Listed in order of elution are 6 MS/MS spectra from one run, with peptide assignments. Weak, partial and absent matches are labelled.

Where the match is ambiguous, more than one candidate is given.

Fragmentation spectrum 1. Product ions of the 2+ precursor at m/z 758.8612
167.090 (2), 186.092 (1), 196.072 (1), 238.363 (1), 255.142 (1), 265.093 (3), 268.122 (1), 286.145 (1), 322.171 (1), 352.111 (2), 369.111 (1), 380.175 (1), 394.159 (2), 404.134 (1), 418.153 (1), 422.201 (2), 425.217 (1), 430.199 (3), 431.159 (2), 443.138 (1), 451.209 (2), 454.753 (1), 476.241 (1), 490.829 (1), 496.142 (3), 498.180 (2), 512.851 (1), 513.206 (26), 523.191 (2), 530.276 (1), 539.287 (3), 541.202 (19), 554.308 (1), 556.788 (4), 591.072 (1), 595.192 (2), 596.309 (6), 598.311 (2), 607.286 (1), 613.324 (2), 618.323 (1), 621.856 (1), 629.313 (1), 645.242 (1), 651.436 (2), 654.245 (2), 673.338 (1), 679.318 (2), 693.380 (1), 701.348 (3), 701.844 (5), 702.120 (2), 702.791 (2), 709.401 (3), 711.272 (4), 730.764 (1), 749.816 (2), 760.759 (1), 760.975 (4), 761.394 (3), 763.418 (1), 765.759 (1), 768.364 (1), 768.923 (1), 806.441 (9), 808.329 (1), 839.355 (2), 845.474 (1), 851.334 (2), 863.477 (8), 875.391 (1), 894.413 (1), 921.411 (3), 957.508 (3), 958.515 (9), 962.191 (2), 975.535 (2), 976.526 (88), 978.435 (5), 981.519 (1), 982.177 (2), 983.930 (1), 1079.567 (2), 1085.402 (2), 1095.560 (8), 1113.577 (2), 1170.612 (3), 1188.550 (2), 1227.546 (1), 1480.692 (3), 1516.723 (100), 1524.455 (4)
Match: DGSSGHP[Oxidation]GPIGPP[Oxidation]GPR
Chance of being right: 70%
Labelled peaks: 1516.723 [precursor]; 976.526 [y10]; 513.206 [a6]; 541.202 [b6]; 806.441 [y8]; 863.477 [y9]; 596.309 [y6]; 978.435 [b11]; 711.272 [b8]; 1170.612 [y12]; 539.287 [y5]; 709.401 [y7]; 921.411 [b10]; 701.348 [y15²⁺]; 523.191 [b6-H2O]; 1188.550 [b13]; 654.245 [b7]; 1113.577 [y11]; 629.313 [y13²⁺]; 404.134 [b5]; 808.329 [b9]; 1227.546 [b14-H2O]; 255.142 [y2-NH3]; 425.217 [y4-NH3]

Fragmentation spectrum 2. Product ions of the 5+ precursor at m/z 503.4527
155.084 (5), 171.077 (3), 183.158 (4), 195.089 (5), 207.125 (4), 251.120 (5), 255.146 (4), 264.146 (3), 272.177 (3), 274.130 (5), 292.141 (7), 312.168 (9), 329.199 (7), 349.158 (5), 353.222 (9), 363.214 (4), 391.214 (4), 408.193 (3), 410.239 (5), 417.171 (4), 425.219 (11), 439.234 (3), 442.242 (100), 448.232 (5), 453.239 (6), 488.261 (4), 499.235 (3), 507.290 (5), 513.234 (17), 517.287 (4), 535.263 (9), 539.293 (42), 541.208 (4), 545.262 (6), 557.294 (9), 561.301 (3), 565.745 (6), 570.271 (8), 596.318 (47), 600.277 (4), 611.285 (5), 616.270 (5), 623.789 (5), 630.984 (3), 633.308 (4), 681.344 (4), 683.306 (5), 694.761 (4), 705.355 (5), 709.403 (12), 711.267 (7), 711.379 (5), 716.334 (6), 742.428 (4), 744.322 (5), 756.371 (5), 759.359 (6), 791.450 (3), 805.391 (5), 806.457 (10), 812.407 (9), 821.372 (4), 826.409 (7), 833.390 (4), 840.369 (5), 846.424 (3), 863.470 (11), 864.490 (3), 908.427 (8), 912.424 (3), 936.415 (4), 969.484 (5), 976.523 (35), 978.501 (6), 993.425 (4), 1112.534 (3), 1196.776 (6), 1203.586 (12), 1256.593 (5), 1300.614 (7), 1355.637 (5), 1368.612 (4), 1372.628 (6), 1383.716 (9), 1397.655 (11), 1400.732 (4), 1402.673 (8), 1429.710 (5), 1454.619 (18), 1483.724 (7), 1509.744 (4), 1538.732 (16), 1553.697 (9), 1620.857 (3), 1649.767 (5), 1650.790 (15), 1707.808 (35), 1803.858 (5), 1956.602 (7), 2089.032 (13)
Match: GPVGPHGPP[Oxidation]GKDGSSGHP[Oxidation]GPIGPP[Oxidation]GPR
Chance of being right: 65%
Labelled peaks: 442.242 [y4]; 596.318 [y6]; 539.293 [y5]; 1707.808 [b19]; 976.523 [y10]; 513.234 [b17³⁺]; 1650.790 [b18]; 709.403 [y7]; 863.470 [y9]; 425.219 [y4-NH3]; 806.457 [y8]; 312.168 [y3-NH3]; 557.294 [y11²⁺]; 812.407 [b9]; 329.199 [y3]; 292.141 [int(GPH)]; 1256.593 [b14]; 155.084 [b2]; 195.089 [int(HG)]; 255.146 [y2-NH3]; 488.261 [int(PVGPH)]; 681.344 [b8-H2O]; 1112.534 [b12]; 272.177 [y2]; 171.077 [int(P[Oxidation]G)]

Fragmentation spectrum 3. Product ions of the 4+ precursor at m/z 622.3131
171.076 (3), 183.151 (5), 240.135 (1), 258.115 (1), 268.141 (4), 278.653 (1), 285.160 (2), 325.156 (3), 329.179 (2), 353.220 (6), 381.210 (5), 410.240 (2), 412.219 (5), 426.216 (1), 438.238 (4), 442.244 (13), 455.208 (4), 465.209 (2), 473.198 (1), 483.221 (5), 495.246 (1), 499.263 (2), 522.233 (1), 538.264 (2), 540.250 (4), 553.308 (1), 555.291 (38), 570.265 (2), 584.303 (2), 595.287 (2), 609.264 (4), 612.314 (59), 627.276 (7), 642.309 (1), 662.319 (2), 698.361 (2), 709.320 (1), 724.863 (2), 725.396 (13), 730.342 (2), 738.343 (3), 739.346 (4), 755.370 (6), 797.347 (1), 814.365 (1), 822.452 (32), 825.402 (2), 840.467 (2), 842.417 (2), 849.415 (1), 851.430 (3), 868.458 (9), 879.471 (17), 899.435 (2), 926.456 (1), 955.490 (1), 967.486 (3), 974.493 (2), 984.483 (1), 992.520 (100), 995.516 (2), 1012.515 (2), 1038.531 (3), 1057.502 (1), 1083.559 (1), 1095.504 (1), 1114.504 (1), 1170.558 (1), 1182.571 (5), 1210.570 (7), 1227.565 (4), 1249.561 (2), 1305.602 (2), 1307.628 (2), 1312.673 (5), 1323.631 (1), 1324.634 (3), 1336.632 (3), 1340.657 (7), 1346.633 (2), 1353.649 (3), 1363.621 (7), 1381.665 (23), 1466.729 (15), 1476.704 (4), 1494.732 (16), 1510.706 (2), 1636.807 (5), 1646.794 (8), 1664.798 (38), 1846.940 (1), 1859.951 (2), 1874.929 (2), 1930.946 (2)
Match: GPP[Oxidation]GSAGSP[Oxidation]GKDGLNGLP[Oxidation]GPIGP[Oxidation]P[Oxidation]GPR
Chance of being right: 55%
Also possible: GP[Oxidation]PGSAGSP[Oxidation]GKDGLNGLP[Oxidation]GPIGP[Oxidation]P[Oxidation]GPR [15%]
Labelled peaks (top candidate): 992.520 [y10]; 612.314 [y6]; 555.291 [y5]; 1664.798 [b19]; 822.452 [y8]; 1381.665 [b16]; 879.471 [y9]; 1494.732 [b17]; 1466.729 [a17]; 442.244 [y4]; 725.396 [y7]; 1646.794 [b19-H2O]; 1210.570 [b14]; 627.276 [b8]; 1363.621 [b16-H2O]; 483.221 [b6]; 1636.807 [a19]; 438.238 [int(P[Oxidation]GPIG)]; 609.264 [b8-H2O]; 1476.704 [b17-H2O]; 739.346 [b17-NH3²⁺]; 540.250 [b7]; 1353.649 [a16]; 171.076 [int(P[Oxidation]G)]; 325.156 [b4]; 1324.634 [b15]; 285.160 [int(GLN)]; 595.287 [y6-NH3]; 538.264 [y5-NH3]; 1859.951 [y19]; 1874.929 [b21]; 465.209 [b6-H2O]; 584.303 [int(P[Oxidation]GKDGL)]; 473.198 [int(P[Oxidation]GSAGS)]; 797.347 [b10]; 240.135 [a3]; 1846.940 [a21]; 553.308 [y11²⁺]; 522.233 [b7-H2O]

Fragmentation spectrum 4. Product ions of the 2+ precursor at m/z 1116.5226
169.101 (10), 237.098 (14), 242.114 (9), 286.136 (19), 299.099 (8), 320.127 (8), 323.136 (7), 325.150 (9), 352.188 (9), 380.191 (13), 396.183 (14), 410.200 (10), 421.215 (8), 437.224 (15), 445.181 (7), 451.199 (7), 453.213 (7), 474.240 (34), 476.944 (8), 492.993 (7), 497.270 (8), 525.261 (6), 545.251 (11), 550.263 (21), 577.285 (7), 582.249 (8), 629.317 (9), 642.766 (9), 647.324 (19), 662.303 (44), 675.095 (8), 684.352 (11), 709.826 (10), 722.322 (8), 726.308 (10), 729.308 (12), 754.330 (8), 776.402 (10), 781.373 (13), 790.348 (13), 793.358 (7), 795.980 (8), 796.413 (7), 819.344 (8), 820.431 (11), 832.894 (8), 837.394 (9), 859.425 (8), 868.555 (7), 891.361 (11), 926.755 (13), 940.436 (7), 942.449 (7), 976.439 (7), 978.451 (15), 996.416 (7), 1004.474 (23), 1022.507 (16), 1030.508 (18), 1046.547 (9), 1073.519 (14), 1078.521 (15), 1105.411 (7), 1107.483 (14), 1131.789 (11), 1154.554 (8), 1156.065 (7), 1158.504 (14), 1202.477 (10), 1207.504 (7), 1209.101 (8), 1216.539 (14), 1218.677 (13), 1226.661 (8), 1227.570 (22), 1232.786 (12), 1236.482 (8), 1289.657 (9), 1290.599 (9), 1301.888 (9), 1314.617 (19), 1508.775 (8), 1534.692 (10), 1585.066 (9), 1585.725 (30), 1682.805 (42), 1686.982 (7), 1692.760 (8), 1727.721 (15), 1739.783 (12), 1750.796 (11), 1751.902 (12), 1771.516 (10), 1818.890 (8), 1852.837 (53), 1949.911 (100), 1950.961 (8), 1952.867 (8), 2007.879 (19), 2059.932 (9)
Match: GPAGPP[Oxidation]GPP[Oxidation]GTSGPP[Oxidation]GLQGMP[Oxidation]GER
Chance of being right: 35%
Labelled peaks: 1949.911 [y20]; 1852.837 [y19]; 662.303 [y6]; 1682.805 [y17]; 474.240 [y4]; 1585.725 [y16]; 1227.570 [y12]; 550.263 [b7]; 1314.617 [y13]; 647.324 [b8]; 1073.519 [y10]; 380.191 [b5]; 790.348 [y7]; 1739.783 [y18]; 325.150 [int(GPP[Oxidation]G)]; 242.114 [int(SGP)]; 2059.932 [y22-H2O]; 832.894 [y17-H2O²⁺]; 942.449 [y9-H2O]; 793.358 [y16²⁺]

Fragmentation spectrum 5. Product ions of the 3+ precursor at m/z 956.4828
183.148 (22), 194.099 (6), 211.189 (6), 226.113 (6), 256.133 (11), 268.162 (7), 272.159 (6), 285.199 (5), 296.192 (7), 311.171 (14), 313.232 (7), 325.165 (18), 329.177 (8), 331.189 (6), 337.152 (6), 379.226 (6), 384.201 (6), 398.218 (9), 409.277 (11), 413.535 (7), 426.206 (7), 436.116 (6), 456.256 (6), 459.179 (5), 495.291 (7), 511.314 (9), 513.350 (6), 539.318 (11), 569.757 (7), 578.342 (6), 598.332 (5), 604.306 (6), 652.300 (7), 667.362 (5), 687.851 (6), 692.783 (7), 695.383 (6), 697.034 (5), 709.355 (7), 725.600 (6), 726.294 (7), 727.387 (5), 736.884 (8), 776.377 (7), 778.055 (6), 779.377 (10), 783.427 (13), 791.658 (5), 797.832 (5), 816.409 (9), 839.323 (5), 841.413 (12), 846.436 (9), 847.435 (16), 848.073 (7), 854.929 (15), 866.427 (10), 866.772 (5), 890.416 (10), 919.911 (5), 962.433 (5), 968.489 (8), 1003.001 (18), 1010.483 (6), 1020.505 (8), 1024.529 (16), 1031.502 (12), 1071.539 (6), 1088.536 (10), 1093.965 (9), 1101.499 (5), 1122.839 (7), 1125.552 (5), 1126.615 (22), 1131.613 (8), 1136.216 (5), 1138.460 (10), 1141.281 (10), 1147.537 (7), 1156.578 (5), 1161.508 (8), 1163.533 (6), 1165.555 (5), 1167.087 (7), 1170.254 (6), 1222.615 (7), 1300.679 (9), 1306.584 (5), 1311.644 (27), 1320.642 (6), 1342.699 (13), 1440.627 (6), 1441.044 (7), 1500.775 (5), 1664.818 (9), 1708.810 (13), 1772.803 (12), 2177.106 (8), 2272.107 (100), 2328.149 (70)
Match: GLTGPIGPP[Oxidation]GPAGAPGDKGETGPSGPAGPTGAR
Chance of being right: 35%
Labelled peaks: 2272.107 [y26]; 1311.644 [y15]; 1003.001 [y23²⁺]; 1024.529 [y12]; 854.929 [y19²⁺]; 311.171 [b4-H2O]; 1708.810 [y19]; 1031.502 [y24²⁺]; 539.318 [b6]; 329.177 [b4]; 709.355 [y8-NH3]; 272.159 [b3]; 1071.539 [b25²⁺]; 1125.552 [y13]

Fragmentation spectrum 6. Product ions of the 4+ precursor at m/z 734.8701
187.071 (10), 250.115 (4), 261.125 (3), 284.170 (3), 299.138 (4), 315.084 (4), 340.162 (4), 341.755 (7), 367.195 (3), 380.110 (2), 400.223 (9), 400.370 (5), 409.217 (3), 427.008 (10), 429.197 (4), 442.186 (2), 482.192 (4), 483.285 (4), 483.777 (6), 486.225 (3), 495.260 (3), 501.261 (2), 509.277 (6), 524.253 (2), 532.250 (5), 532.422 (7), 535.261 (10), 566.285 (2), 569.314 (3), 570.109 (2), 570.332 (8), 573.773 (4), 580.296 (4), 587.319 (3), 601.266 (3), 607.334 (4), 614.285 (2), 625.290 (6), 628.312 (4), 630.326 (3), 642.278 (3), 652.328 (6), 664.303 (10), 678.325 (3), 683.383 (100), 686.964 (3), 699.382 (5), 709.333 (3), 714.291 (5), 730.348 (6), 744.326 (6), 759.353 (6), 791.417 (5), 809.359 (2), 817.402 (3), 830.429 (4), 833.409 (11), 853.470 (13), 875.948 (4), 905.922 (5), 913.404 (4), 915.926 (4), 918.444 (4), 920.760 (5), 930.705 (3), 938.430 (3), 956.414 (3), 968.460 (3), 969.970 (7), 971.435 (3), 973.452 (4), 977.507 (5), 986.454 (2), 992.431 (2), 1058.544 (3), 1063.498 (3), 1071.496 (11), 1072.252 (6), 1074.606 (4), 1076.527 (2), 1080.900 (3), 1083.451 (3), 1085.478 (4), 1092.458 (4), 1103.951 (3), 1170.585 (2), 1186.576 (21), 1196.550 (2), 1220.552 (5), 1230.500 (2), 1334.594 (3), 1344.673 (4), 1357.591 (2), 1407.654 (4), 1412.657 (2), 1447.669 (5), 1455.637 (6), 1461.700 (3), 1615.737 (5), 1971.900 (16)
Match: GP[Oxidation]AGPIGPP[Oxidation]GPAGQP[Oxidation]GDKGEGGAP[Oxidation]GLP[Oxidation]GIAGPR
Chance of being right: 30%
Also possible: GPAGP[Oxidation]IGPP[Oxidation]GPAGQP[Oxidation]GDKGEGGAP[Oxidation]GLP[Oxidation]GIAGPR [5%]
Labelled peaks (top candidate): 683.383 [y7]; 1186.576 [b14]; 833.409 [b10]; 400.223 [y4]; 570.332 [y6]; 483.777 [y10²⁺]; 509.277 [b6]; 913.404 [b21-NH3²⁺]; 875.948 [y19²⁺]; 299.138 [b4]; 1058.544 [b13]; 566.285 [b7]

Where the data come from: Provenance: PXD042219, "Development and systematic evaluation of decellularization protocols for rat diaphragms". Sampled organism(s): Rattus norvegicus. Proteolytic enzyme: trypsin. Spectrometer: impact II.